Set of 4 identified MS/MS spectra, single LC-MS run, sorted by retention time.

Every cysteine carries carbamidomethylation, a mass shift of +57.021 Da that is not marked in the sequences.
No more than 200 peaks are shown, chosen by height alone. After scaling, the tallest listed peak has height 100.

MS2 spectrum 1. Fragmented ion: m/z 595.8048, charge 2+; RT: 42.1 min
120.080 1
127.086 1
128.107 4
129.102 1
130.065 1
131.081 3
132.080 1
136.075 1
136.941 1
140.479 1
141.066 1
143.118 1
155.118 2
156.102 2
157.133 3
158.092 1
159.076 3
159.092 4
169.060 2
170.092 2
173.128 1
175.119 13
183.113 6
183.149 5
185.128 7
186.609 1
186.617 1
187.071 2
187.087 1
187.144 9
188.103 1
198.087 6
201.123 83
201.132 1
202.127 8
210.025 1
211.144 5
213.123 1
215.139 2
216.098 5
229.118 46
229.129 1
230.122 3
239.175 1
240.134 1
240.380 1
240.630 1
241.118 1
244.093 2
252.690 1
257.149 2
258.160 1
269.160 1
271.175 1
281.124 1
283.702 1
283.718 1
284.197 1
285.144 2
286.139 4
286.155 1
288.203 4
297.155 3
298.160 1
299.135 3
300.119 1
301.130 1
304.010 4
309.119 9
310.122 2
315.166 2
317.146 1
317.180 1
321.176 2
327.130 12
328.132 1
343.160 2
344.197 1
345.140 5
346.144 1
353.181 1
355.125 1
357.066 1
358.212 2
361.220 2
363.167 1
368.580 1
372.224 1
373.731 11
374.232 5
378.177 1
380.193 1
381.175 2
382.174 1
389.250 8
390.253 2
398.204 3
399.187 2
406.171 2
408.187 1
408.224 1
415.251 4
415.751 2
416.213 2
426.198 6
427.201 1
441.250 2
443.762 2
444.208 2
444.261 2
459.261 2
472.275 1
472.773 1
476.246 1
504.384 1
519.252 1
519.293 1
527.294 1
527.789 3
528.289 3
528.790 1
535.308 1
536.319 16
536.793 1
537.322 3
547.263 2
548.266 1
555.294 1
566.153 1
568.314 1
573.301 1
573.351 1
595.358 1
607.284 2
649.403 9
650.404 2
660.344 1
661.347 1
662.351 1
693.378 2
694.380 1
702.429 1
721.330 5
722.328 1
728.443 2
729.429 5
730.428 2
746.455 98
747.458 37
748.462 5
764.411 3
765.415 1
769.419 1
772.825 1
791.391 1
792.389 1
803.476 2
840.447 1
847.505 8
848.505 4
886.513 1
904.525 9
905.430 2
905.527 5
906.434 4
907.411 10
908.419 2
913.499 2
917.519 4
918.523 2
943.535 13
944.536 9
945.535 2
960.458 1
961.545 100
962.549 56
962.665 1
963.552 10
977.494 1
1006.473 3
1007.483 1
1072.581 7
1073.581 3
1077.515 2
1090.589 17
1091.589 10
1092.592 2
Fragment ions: 175.119 [y1] | 361.220 [y3] | 476.246 [y4] | 607.284 [y5] | 721.330 [y6] | 907.411 [y7] | 1006.473 [y8] | 1077.515 [y9] | 185.128 [b2] | 284.197 [b3] | 158.092 [y1-17] | 157.133 [a2] | 159.092 [imm(W)] | 722.328 [y6 M+1] | 908.419 [y7 M+1] | 1007.483 [y8 M+1]
Interpretation: IAVWNMDVSR
Assignment confidence: probable
Also possible: none
Intensity explained: 6%
Taxon: Homo sapiens
Observed mass: 1189.595 Da

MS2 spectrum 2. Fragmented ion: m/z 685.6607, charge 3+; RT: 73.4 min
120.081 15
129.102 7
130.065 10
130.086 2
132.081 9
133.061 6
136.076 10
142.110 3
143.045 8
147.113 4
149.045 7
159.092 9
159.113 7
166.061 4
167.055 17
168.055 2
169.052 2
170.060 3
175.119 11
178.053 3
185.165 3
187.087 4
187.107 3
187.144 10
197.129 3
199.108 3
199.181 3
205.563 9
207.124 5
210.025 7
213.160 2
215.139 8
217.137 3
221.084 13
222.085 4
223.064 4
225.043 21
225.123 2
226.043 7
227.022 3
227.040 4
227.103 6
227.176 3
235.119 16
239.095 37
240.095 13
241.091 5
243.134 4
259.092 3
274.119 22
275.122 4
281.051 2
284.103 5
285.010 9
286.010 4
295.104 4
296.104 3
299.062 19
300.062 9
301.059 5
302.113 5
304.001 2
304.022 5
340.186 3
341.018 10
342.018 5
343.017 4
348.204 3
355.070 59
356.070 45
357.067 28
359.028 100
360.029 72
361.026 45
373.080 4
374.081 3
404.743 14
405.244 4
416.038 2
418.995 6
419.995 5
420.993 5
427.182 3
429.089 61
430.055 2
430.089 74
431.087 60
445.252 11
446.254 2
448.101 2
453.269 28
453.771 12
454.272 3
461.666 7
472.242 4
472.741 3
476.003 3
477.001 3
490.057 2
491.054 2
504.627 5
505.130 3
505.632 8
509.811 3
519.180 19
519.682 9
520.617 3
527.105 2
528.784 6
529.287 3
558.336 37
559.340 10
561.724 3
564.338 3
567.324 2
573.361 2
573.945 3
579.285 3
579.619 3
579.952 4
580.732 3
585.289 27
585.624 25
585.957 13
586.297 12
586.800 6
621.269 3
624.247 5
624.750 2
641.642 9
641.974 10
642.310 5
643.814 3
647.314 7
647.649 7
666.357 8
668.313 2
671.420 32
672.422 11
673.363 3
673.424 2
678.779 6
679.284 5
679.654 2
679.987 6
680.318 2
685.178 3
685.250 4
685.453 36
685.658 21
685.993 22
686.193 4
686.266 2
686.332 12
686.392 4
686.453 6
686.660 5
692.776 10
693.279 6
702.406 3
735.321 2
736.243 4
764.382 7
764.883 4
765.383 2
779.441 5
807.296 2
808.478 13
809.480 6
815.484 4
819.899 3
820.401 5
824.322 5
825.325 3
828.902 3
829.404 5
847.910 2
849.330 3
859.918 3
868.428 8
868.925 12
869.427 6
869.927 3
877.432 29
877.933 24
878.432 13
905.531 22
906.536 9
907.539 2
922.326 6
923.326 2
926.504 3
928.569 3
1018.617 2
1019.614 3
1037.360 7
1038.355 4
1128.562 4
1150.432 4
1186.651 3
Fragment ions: 175.119 [y1] | 445.252 [y4] | 558.336 [y5] | 671.420 [y6] | 808.478 [y7] | 404.743 [y7(2+)] | 905.531 [y8] | 453.269 [y8(2+)] | 1018.617 [y9] | 509.811 [y9(2+)] | 567.324 [y10(2+)] | 643.814 [y11(2+)] | 764.382 [y13(2+)] | 828.902 [y14(2+)] | 877.432 [y15(2+)] | 585.289 [y15(3+)] | 647.314 [y16(3+)] | 302.113 [b2] | 922.326 [b7] | 1037.360 [b8] | 1150.432 [b9] | 692.776 [b11(2+)] | 819.899 [y14-18(2+)] | 868.428 [y15-18(2+)] | 868.925 [y15-17(2+)] | 284.103 [b2-18] | 274.119 [a2] | 679.654 [precursor-18(3+)] | 679.987 [precursor-17(3+)] | 685.658 [precursor(3+)] | 340.186 [internal PEL] | 348.204 [internal IPH] | 736.243 [internal PELQD(+37.95)D] | 159.092 [imm(W)] | 275.122 [a2 M+1] | 405.244 [y7(2+) M+1] | 446.254 [y4 M+1] | 453.771 [y8(2+) M+1] | 454.272 [y8(2+) M+2] | 559.340 [y5 M+1] | 585.624 [y15(3+) M+1] | 585.957 [y15(3+) M+2] | 586.297 [y15(3+) M+3] | 647.649 [y16(3+) M+1] | 672.422 [y6 M+1] | 673.424 [y6 M+2] | 680.318 [precursor-17(3+) M+1] | 685.993 [precursor(3+) M+1] | 686.332 [precursor(3+) M+2] | 686.660 [precursor(3+) M+3] | 693.279 [b11(2+) M+1] | 764.883 [y13(2+) M+1] | 765.383 [y13(2+) M+2] | 809.480 [y7 M+1] | 820.401 [y14-18(2+) M+1] | 829.404 [y14(2+) M+1] | 869.427 [y15-17(2+) M+1] | 869.927 [y15-17(2+) M+2] | 877.933 [y15(2+) M+1] | 878.432 [y15(2+) M+2] | 906.536 [y8 M+1] | 907.539 [y8 M+2] | 923.326 [b7 M+1] | 1019.614 [y9 M+1] | 1038.355 [b8 M+1]
Interpretation: DWPELQDDIPHILAQAR and a calcium ion in place of two protons (+37.947 Da), position not fixed by the fragments
Assignment confidence: probable
Also possible: none
Taxon: Homo sapiens
Observed mass: 2053.960 Da

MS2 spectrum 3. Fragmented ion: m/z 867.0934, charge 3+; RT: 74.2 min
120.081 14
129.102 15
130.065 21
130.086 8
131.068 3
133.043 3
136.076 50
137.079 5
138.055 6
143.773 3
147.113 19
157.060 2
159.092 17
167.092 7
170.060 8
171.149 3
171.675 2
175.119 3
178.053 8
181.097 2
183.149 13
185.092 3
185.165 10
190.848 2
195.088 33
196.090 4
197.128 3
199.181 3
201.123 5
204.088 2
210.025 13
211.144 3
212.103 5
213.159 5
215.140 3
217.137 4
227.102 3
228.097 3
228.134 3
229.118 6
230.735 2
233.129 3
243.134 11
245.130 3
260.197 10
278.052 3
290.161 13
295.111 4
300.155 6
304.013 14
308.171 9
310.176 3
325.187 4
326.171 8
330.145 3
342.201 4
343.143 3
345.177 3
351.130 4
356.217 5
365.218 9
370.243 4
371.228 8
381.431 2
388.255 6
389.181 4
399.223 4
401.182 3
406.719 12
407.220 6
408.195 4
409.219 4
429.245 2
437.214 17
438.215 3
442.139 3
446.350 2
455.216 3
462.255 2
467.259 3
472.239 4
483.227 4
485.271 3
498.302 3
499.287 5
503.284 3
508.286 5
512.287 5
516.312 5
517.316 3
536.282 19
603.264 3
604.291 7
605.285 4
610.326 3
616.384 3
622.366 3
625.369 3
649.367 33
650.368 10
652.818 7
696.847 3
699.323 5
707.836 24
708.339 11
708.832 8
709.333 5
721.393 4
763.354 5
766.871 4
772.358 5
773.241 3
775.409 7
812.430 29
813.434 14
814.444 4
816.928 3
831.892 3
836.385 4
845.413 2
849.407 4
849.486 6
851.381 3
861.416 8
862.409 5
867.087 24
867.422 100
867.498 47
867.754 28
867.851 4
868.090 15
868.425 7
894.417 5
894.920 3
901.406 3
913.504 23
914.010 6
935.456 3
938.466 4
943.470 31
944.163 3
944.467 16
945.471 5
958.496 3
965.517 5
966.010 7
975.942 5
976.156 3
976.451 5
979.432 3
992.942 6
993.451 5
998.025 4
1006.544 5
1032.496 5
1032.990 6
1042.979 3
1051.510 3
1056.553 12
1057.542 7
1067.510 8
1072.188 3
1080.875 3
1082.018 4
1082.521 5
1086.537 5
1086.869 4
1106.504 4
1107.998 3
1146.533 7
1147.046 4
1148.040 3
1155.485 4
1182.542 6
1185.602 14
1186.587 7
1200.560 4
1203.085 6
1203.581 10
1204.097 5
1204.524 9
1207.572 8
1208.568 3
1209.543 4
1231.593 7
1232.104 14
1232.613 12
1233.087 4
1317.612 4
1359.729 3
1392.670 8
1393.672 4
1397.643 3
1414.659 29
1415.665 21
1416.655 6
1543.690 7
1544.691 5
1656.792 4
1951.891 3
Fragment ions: 147.113 [y1] | 260.197 [y2] | 388.255 [y3] | 516.312 [y4] | 775.409 [y6] | 938.466 [y7] | 1067.510 [y8] | 1182.542 [y9] | 1392.670 [y11] | 696.847 [y11(2+)] | 1543.690 [y12] | 772.358 [y12(2+)] | 1656.792 [y13] | 894.417 [y14(2+)] | 975.942 [y15(2+)] | 1032.496 [y16(2+)] | 1082.018 [y17(2+)] | 1146.533 [y18(2+)] | 1203.085 [y19(2+)] | 1231.593 [y20(2+)] | 195.088 [b2] | 308.171 [b3] | 437.214 [b4] | 536.282 [b5] | 649.367 [b6] | 325.187 [b6(2+)] | 812.430 [b7] | 406.719 [b7(2+)] | 943.470 [b8] | 472.239 [b8(2+)] | 1056.553 [b9] | 1207.572 [b10] | 604.291 [b10(2+)] | 652.818 [b11(2+)] | 766.871 [b13(2+)] | 992.942 [b16(2+)] | 1106.504 [b18(2+)] | 129.102 [y1-18] | 130.086 [y1-17] | 370.243 [y3-18] | 371.228 [y3-17] | 498.302 [y4-18] | 499.287 [y4-17] | 763.354 [y12-18(2+)] | 290.161 [b3-18] | 167.092 [a2] | 409.219 [a4] | 508.286 [a5] | 861.416 [precursor-17(3+)] | 867.087 [precursor(3+)] | 183.149 [internal PI-28] | 185.165 [internal VI-28] | 201.123 [internal EV-28] | 211.144 [internal PI] | 213.159 [internal VI] | 215.140 [internal LE-28] | 217.137 [internal MI-28] | 228.134 [internal VQ] | 229.118 [internal EV] | 243.134 [internal LE] | 245.130 [internal MI] | 295.111 [internal YM] | 300.155 [internal GLE] | 326.171 [internal PID] | 342.201 [internal LEV] | 399.223 [internal GLEV] | 408.195 [internal IYM] | 455.216 [internal PIDE] | 133.043 [imm(C(cam))] | 136.076 [imm(Y)] | 137.079 [imm(Y) M+1] | 196.090 [b2 M+1] | 407.220 [b7(2+) M+1] | 438.215 [b4 M+1] | 517.316 [y4 M+1] | 650.368 [b6 M+1] | 813.434 [b7 M+1] | 814.444 [b7 M+2] | 894.920 [y14(2+) M+1] | 944.467 [b8 M+1] | 945.471 [b8 M+2] | 976.451 [y15(2+) M+1] | 993.451 [b16(2+) M+1] | 1032.990 [y16(2+) M+1] | 1082.521 [y17(2+) M+1] | 1203.581 [y19(2+) M+1] | 1208.568 [b10 M+1] | 1232.104 [y20(2+) M+1] | 1232.613 [y20(2+) M+2] | 1393.672 [y11 M+1] | 1544.691 [y12 M+1]
Interpretation: HGLEVIYMIEPIDEYCVQQLK + a sodium ion in place of a proton (+21.982 Da) (site open)
Assignment confidence: probable
Also possible: none
Taxon: Homo sapiens
Observed mass: 2598.258 Da

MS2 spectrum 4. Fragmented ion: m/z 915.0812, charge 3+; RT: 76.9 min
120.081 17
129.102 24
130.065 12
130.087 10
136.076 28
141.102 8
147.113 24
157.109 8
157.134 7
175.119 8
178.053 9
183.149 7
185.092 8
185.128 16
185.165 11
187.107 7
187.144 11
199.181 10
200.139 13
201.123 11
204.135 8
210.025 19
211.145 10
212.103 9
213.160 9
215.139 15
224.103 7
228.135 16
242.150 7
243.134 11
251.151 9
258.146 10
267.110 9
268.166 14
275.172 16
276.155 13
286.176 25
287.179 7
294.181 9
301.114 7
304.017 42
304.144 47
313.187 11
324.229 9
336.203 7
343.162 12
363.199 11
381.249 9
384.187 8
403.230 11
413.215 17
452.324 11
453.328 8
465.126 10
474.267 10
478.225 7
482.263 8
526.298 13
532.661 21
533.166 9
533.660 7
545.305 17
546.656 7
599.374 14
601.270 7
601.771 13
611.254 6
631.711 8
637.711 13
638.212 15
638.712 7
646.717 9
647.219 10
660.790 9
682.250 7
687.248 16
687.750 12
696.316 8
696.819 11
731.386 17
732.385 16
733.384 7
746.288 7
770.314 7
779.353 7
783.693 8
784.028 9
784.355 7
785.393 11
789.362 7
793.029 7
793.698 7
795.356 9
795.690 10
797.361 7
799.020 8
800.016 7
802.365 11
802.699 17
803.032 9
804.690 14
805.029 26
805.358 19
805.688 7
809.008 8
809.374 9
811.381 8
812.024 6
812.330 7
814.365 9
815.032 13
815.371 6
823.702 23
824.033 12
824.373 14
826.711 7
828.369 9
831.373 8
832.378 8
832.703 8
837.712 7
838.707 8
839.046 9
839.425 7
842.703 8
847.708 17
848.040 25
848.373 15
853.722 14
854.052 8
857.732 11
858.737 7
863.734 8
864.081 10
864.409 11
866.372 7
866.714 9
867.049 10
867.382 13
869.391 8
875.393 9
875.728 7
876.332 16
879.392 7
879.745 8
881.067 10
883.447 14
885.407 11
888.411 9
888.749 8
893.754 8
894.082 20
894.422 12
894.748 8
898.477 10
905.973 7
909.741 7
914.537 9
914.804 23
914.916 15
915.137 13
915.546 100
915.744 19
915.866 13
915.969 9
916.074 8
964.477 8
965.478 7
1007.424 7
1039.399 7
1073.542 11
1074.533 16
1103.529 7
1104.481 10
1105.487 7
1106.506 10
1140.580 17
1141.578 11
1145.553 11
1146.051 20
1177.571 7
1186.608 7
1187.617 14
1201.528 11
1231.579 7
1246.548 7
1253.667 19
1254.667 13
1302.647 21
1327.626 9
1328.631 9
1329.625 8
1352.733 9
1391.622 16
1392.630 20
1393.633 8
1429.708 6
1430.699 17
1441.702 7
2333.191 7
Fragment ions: 147.113 [y1] | 276.155 [y2] | 413.215 [y3] | 526.298 [y4] | 313.187 [y5(2+)] | 785.393 [y6] | 898.477 [y7] | 1140.580 [y9] | 1253.667 [y10] | 1352.733 [y11] | 304.144 [b2] | 465.126 [b7(2+)] | 546.656 [b8(2+)] | 646.717 [b10(2+)] | 129.102 [y1-18] | 130.087 [y1-17] | 258.146 [y2-18] | 637.711 [b10-18(2+)] | 687.248 [b11-18(2+)] | 268.166 [internal SVV-18] | 286.176 [internal SVV] | 136.076 [imm(Y)] | 287.179 [internal SVV M+1] | 638.212 [b10-18(2+) M+1] | 638.712 [b10-18(2+) M+2] | 647.219 [b10(2+) M+1] | 687.750 [b11-18(2+) M+1] | 1141.578 [y9 M+1] | 1254.667 [y10 M+1]
Interpretation: RM(+15.99)PCAEDYLSVVLNQLCVLHEK and an iron(III) ion in place of three protons (+52.911 Da), position not fixed by the fragments
Assignment confidence: probable
Also possible: none
Taxon: Homo sapiens
Observed mass: 2742.222 Da

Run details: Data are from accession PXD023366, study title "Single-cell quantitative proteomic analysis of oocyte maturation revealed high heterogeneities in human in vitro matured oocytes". This one is from Homo sapiens. The peptides come from proteins digested with trypsin. Fragmentation was carried out by HCD, with Q Exactive HF as the instrument.